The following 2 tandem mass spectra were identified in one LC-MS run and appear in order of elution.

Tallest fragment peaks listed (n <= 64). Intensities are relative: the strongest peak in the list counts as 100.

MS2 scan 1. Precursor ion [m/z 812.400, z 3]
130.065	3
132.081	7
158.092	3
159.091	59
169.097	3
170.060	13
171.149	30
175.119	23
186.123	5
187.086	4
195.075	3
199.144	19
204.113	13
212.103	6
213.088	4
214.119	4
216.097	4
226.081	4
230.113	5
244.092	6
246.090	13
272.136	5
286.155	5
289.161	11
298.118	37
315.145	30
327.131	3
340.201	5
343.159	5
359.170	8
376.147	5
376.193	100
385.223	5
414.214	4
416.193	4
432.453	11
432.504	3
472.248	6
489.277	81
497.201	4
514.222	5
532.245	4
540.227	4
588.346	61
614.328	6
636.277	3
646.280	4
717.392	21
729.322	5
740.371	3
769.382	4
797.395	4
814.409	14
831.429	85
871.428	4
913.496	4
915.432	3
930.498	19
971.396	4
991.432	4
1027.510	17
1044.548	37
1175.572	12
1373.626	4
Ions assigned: 175.119 -> y1 +R, 289.161 -> y2 +N, 376.193 -> y3 +S, 489.277 -> y4 +I, 588.346 -> y5 +V, 717.392 -> y6 +E, 831.429 -> y7 +N, 930.498 -> y8 +V, 1044.548 -> y9 +N, 1175.572 -> y10 +M, 199.144 -> b2 +VV, 385.223 -> b3 +W, 614.328 -> b5 +QT, 158.092 -> y1-NH3, 272.136 -> y2-NH3, 359.170 -> y3-NH3, 472.248 -> y4-NH3, 814.409 -> y7-NH3, 1027.510 -> y9-NH3, 740.371 -> b7-H2O, 797.395 -> b8-H2O, 171.149 -> a2, 186.123 -> NV-CO internal, 212.103 -> QT-H2O internal, 214.119 -> NV internal, 216.097 -> TN internal, 226.081 -> NE-H2O internal, 230.113 -> QT internal, 244.092 -> NE internal, 246.090 -> NM internal, 286.155 -> VW internal, 315.145 -> WQ internal, 343.159 -> VNE internal, 414.214 -> VWQ internal, 416.193 -> WQT internal, 159.091 -> W immonium
Candidate: VVWQTGSGTQTNMNVNEVISNR with an M+1 precursor - fairly high, 90%

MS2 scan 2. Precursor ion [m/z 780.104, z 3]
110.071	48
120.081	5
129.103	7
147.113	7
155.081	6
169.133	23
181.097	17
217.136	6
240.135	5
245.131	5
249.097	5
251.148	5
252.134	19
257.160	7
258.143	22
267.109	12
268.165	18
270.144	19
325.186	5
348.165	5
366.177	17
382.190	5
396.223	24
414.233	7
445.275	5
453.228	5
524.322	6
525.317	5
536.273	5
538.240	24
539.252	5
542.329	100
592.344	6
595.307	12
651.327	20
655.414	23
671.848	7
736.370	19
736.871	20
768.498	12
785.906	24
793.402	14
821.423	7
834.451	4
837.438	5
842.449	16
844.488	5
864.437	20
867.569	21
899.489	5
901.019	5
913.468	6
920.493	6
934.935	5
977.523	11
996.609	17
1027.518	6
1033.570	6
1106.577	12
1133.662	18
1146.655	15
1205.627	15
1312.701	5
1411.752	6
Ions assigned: 147.113 -> y1 +K, 445.275 -> y4 +GLQ, 542.329 -> y5 +P, 655.414 -> y6 +L, 768.498 -> y7 +L, 867.569 -> y8 +V, 996.609 -> y9 +E, 1133.662 -> y10 +H, 844.488 -> y16^2+, 270.144 -> b3 +PTA, 538.240 -> b5 +MH, 651.327 -> b6 +I, 793.402 -> b8 +AA, 864.437 -> b9 +A, 977.523 -> b10 +I, 1106.577 -> b11 +E, 1205.627 -> b12 +V, 671.848 -> b13^2+ +H, 736.370 -> b14^2+ +E, 785.906 -> b15^2+ +V, 842.449 -> b16^2+ +L, 129.103 -> y1-H2O, 257.160 -> y2-H2O, 258.143 -> y2-NH3, 181.097 -> b2-H2O, 252.134 -> b3-H2O, 155.081 -> PG internal, 249.097 -> HE-H2O internal, 251.148 -> HI internal, 267.109 -> HE internal, 268.165 -> LPG internal, 348.165 -> EVH-H2O internal, 366.177 -> EVH internal, 382.190 -> MHI internal, 396.223 -> PGLQ internal, 453.228 -> AMHI internal, 110.071 -> H immonium, 736.871 -> b14^2+ isotope
Candidate: PTAMHIAAAIEVHEVLLPGLQK - high, 99%

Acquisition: Origin (species): Homo sapiens. MS/MS fragmentation: HCD.